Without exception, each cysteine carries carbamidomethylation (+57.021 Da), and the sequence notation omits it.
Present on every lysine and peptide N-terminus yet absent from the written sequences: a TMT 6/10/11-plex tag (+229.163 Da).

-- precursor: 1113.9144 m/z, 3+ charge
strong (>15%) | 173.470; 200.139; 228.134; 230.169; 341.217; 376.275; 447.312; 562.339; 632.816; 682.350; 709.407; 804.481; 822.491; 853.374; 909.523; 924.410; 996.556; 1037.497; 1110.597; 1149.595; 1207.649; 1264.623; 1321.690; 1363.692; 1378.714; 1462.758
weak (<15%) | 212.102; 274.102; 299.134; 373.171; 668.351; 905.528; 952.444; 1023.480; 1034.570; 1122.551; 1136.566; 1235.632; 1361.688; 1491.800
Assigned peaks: nothing assigned
Rank 1: no reliable match

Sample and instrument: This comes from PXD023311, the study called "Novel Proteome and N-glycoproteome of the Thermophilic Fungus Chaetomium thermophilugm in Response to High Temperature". This one is from Thermochaetoides thermophila. The protease here was trypsin. Instrument: Q Exactive Plus (fragmentation by HCD).